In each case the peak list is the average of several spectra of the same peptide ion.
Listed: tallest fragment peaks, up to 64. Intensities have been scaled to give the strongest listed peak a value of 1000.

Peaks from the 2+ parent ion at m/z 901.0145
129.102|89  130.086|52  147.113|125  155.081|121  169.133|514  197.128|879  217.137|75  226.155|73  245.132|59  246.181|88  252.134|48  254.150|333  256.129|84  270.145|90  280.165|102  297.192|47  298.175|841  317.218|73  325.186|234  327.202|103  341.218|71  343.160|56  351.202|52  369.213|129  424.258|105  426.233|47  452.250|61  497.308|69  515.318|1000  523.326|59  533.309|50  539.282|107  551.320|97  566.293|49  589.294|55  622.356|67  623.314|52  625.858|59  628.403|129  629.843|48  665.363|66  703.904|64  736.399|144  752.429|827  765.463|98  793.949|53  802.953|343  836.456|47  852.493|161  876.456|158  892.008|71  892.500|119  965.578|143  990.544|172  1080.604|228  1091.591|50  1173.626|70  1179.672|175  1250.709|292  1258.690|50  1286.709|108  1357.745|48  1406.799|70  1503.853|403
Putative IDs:
#1 PVTPGVAVDLSHIPTAVK 99%
Molecular formula: C82H137N21O24; Monoisotopic mass: 1800.0145 Da; Explained intensity: 87%; Backbone bonds with an ion: 15 of 17; Species: Escherichia coli; Residues whose order the peaks leave open: P1-V2, P14-T15
Marked peaks: y1 +K 147.11, y2 +V 246.18, y3 +A 317.22, y5 +PT 515.32, y6 +I 628.40, y7 +H 765.46, y8 +S 852.49, y9 +L 965.58, y10 +D 1080.60, y11 +V 1179.67, y12 +A 1250.71, y12^2 625.86, y14 +GV 1406.80, y14^2 703.90, y15 +P 1503.85, y15^2 752.43, y16^2 +T 802.95, b2 +PV 197.13, b3 +T 298.18, b5 +PG 452.25, b6 +V 551.32, b7 +A 622.36, b9 +VD 836.46, b12 +LSH 1173.63, b13 +I 1286.71, y1-H2O 129.10, y1-NH3 130.09, y5-H2O 497.31, y16-H2O^2 793.95, b3-H2O 280.17, b6-H2O 533.31, a2 169.13, a5 424.26, a6 523.33, precursor-H2O^2 892.01, precursor-NH3^2 892.50, int PG 155.08, int PTA-H2O 252.13, int PGV 254.15, int TPG 256.13, int PTA 270.15, int PGVA 325.19, int GVAV 327.20, int PTAV 369.21, int PGVAVD 539.28

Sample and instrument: The sample derives from Escherichia coli. Ions fragmented via HCD.